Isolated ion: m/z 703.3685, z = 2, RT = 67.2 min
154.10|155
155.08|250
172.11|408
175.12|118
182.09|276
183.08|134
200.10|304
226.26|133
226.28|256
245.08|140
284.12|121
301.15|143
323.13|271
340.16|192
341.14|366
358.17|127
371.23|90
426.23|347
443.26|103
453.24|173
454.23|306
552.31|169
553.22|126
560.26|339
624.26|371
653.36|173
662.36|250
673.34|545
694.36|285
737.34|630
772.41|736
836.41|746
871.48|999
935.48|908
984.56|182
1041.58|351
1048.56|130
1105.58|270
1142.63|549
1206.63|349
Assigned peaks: y1 +R at 175.12, y4 +M[+15.9949]C[+57.0215]A at 553.22, y5 +A at 624.26, y6 +L at 737.34, y7 +V at 836.41, y8 +V at 935.48, y9 +I at 1048.56, y10 +G at 1105.58, y11 +T at 1206.63, b2 +QA at 200.10, b3 +T at 301.15, b4 +G at 358.17, y5-64 at 560.26, y6-64 at 673.34, y7-64 at 772.41, y8-64 at 871.48, y9-64 at 984.56, y10-64 at 1041.58, y11-64 at 1142.63, b2-18 at 182.09, b2-17 at 183.08, b3-17 at 284.12, b4-18 at 340.16, b4-17 at 341.14, b5-18 at 453.24, b5-17 at 454.23, b6-18 at 552.31, a2 at 172.11, parent-18^2+ at 694.36, int. TGIV at 371.23
Peptide candidates:
#1 QATGIVVLAM[+15.9949]C[+57.0215]AR (99%)
Molecular formula: C58H104N18O18S2
Theoretical neutral mass: 1404.7217 Da
Mass error: +0.5 ppm
Share of listed intensity explained: 83%
Measured neutral mass: 1404.722 Da

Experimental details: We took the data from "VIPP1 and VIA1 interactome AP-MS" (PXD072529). Species listed for the study: Synechocystis sp. PCC 6803 and Chlamydomonas reinhardtii. Recorded for this sample: extract: co-immunoprecipitation eluate, in-gel trypsin digest. The proteins underwent trypsin digestion. Fragmentation type: HCD.